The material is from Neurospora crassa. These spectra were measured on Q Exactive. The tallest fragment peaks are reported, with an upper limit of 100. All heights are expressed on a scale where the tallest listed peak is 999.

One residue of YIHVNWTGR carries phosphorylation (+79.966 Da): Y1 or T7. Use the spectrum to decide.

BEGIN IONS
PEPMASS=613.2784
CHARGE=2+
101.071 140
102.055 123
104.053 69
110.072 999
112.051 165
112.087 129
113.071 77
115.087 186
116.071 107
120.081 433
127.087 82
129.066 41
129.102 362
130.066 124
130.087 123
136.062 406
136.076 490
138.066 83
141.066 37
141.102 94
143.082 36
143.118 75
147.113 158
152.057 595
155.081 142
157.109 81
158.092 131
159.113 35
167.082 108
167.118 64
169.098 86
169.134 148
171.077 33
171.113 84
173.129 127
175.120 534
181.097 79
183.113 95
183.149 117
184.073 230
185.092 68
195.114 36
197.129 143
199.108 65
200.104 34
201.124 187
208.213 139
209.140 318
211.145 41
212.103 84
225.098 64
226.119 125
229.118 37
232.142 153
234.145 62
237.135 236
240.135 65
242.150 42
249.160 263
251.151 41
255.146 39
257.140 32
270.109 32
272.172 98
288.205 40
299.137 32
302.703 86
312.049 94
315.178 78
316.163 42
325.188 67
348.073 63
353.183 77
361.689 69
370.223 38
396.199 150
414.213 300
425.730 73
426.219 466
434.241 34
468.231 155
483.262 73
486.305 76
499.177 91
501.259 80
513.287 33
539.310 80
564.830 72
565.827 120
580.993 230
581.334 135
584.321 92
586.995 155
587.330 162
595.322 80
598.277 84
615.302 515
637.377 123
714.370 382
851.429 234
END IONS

Checked against b4(2+) at 257.140, b3 at 414.213 and b4 at 513.287: T7 fits, no fit for Y1. T7 bears the modification, and the peptide is YIHVNWT[+79.9663]GR.

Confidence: very strong
Labelled peaks: 110.072 is H immonium; 175.120 is y1; 615.302 is y5-98; 136.076 is Y immonium; 426.219 is y7-98(2+); 714.370 is y6-98; 414.213 is b3; 249.160 is a2; 851.429 is y7-98; 232.142 is y2; 396.199 is b3-18; 158.092 is y1-17; 112.087 is R-17 immonium; 157.109 is y1-18; 501.259 is y4-98; 315.178 is y3-98; 513.287 is b4; 257.140 is b4(2+)